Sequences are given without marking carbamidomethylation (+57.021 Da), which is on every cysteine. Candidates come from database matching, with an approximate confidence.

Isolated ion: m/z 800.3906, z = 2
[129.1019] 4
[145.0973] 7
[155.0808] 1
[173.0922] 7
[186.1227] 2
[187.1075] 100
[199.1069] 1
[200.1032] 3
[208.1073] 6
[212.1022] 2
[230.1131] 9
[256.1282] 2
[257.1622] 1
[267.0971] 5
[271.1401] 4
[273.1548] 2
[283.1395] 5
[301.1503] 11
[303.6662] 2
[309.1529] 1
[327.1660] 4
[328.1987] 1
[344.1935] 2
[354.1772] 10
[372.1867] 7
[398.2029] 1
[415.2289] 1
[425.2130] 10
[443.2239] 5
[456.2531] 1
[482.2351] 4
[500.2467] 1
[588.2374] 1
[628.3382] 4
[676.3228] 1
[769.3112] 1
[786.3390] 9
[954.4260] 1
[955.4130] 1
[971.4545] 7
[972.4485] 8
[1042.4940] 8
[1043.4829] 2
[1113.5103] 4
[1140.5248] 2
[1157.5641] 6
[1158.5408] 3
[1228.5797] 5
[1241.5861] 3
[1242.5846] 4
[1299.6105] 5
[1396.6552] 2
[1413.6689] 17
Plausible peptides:
1. TAGAAAGKPTGGTGGSGNPA, almost certain, 99%
PTMs: none; Chemical formula: C64H106N22O26; Calculated mass: 1598.7649 Da; Error: +1.1 ppm; Explained intensity: 80%; Order not fixed by the main ion series: T1-A2, P9-S16, P19-A20
Peak assignments:
  187.1075 y2
  972.4485 y12
  1157.5641 y14
  1228.5797 y15
  173.0922 b2
  230.1131 b3
  301.1503 b4
  372.1867 b5
  443.2239 b6
  500.2467 b7
  628.3382 b8
  1242.5846 b16
  1299.6105 b17
  1413.6689 b18
  954.4260 y12-H2O
  955.4130 y12-NH3
  1140.5248 y14-NH3
  155.0808 b2-H2O
  212.1022 b3-H2O
  283.1395 b4-H2O
  354.1772 b5-H2O
  425.2130 b6-H2O
  482.2351 b7-H2O
  1396.6552 b18-NH3
  145.0973 a2
  273.1548 a4
  344.1935 a5
  415.2289 a6
  186.1227 internal-GK
  199.1069 internal-PT
  200.1032 internal-AGA
  256.1282 internal-PTG
  257.1622 internal-AGK
  271.1401 internal-AGAA
  328.1987 internal-AAGK

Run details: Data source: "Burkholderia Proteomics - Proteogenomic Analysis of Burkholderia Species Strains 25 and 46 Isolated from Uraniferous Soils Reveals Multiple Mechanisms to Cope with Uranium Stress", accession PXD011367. organism=Burkholderia sp. H5.7(2011). Recorded for this sample: strain: SRS-46; genome: SAMN08567954; material: cells; treatment: uranyl nitrate; dose: 1000 µM uranium; time: 1 day; medium: 4 M medium with 0.04% yeast extract. The protease used was trypsin. The instrument used was Q Exactive.